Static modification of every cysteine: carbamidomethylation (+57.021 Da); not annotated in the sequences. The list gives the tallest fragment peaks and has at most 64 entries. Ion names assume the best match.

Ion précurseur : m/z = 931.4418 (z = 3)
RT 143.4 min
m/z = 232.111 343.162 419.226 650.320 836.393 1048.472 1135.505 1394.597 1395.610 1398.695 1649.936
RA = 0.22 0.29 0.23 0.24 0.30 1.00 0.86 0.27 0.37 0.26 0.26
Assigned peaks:
y(5)+ 419.226
y(9)+ 836.393
y(11)+ +PD 1048.472
y(12)+ +S 1135.505
y(14)+ +CV 1394.597
b(3)+ +NDL 343.162
b(6)+ +IGH 650.320
b(13)+ 1398.695
y(14)+ isotope 1395.610
Hits:
* NDLIGHTGYLNTVCVSPDGSLCASGGK (confidence 0.90)
Modified residues: only the fixed ones
Formula: C116H186N34O42S2
Mass error: +4.7 ppm
Share of listed intensity explained: 89%
Bond coverage: 7 of 26
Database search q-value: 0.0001
Precursor neutral mass: 2791.304 Da
Order taken from the database: N1-L3, I4-H6, T7-V13, C14-V15, P17-D18, G19-C22, A23-K27

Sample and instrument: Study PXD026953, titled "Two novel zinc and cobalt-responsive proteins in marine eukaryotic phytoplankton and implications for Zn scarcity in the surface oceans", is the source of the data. Digested with trypsin. The data come from Q Exactive.